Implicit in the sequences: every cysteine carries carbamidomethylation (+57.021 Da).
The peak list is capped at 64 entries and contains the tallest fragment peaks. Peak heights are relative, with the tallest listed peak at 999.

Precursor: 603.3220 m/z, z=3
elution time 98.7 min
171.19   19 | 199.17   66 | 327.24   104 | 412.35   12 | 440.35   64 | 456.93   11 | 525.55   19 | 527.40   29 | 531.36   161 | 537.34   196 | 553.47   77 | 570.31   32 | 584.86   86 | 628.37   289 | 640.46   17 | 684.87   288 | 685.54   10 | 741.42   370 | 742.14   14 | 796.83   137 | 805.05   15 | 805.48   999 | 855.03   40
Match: VVQLLSDFFNGKEPSK
P(correct): 0.90
PTMs: none
Chemical formula: C83H130N20O25
Intensity explained: 96%
Precursor neutral mass: 1806.944 Da
Peak labels: 199.17 b2; 327.24 b3; 440.35 b4; 527.40 y9(2+); 531.36 y14-18(3+); 537.34 y14(3+); 553.47 b5; 584.86 y10(2+); 628.37 y11(2+) or y6-17; 640.46 b6; 684.87 y12(2+); 741.42 y13(2+); 796.83 y14-18(2+) or y14-17(2+); 805.48 y14(2+); 855.03 y15(2+)

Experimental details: Derived from Prymnesium parvum. Recorded for this sample: strain: 12B1; material: lyophilized cell pellet; extract: tryptic peptides (urea/SDS lysate). Proteins were cut into peptides with trypsin. Spectra were acquired by CID fragmentation; the instrument was Orbitrap Fusion. Fragment m/z values are accurate only to about 0.5.